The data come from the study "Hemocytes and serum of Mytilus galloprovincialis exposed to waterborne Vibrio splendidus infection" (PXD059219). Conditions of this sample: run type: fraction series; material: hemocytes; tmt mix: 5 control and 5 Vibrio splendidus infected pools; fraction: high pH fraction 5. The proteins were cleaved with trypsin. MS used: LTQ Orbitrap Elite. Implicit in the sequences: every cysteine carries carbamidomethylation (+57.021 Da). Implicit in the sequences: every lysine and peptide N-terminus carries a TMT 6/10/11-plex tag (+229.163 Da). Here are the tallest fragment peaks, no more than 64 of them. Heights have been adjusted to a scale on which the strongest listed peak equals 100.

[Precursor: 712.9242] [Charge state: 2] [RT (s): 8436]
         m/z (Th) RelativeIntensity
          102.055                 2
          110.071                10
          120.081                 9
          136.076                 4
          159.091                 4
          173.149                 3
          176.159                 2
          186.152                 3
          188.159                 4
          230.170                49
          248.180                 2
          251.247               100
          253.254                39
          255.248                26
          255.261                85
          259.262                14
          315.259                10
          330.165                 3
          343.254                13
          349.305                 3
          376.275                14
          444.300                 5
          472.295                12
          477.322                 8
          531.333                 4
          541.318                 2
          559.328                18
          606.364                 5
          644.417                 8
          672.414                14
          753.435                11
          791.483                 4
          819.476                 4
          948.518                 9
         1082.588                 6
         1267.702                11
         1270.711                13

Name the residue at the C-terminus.
Lysine, written K.

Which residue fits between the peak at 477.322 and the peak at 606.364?
Subtraction gives 129.042, which matches the residue mass of glutamate (E) (129.043).

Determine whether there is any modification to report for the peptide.
No, none to report.

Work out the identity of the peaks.
376.28 y1, 477.32 y2, 606.36 y3, 753.44 y4, 1082.59 y7, 343.25 b1, 472.30 b2, 559.33 b3, 672.41 b4, 819.48 b5, 948.52 b6, 541.32 b3-18, 315.26 a1, 444.30 a2, 531.33 a3, 644.42 a4, 791.48 a5, 330.17 internal ESI, 102.06 Imm-E, 120.08 Imm-F, 230.17 tag ion

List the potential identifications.
- LESIFETK: 99%

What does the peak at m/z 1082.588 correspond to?
The peak at m/z 1082.588 comes from y7, that is, the last 7 residues (ESIFETK), charge 1+.

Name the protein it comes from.
Uncharacterized protein (MGAL_10B032349, A0A8B6FAJ5), residues 143 to 150.